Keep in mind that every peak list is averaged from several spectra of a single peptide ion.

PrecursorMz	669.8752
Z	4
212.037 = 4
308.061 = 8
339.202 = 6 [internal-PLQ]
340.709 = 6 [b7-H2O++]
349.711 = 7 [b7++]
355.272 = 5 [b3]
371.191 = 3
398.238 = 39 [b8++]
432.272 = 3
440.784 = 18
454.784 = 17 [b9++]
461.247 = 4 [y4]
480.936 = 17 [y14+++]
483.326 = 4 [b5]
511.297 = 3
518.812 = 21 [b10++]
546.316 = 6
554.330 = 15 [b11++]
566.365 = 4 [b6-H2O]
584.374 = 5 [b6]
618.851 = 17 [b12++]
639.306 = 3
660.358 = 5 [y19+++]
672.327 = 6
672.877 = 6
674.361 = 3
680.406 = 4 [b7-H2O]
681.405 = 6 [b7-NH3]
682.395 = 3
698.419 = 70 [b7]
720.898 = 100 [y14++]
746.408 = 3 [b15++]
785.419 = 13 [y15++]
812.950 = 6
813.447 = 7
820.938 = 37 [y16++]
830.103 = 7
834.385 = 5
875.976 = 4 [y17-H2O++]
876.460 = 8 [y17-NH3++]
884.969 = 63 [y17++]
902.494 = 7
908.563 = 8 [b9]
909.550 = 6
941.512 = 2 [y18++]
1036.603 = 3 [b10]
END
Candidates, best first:
1) KLIGATNPLQAEPGTIRGDLAVQTGR: 90%
PTMs: none
Molecular formula: C115H198N36O37
Calculated monoisotopic mass: 2675.4719 Da
Matched intensity: 82%
Residues whose order the peaks leave open: K1-I3, G4-A5, P13-T15, I16-V22, Q23-R26

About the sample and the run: In terms of species, the sample is from Zea mays. Acquired with CID fragmentation.